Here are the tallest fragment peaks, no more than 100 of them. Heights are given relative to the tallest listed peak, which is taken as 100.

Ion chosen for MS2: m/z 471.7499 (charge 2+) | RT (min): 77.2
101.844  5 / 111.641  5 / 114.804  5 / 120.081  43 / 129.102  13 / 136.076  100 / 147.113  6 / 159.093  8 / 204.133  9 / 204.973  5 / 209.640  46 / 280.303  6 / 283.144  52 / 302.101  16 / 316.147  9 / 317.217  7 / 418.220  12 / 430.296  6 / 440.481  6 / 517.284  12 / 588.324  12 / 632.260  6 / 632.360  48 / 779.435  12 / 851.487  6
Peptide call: YFSDLLGK [very high, 99%]
PTMs: none
Molecular formula: C45H67N9O13
Theoretical neutral mass: 941.4858 Da
Matched intensity: 67%
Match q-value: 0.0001
Assignments: {"147.113": "y1+", "204.133": "y2+", "317.217": "y3+", "430.296": "y4+", "632.360": "y6+", "779.435": "y7+", "129.102": "y1-H2O+", "283.144": "a2+", "316.147": "SDL internal", "120.081": "imm F", "136.076": "imm Y"}

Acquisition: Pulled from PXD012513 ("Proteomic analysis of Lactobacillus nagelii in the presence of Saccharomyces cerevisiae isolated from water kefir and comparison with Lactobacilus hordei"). Recorded for this sample: organism: Liquorilactobacillus hordei; strain: TMW 1.1822; material: whole culture cells; treatment: none (single culture); time: 10 hour; medium: water kefir medium. For digestion, trypsin was used. Instrument and fragmentation method: Q Exactive HF, HCD.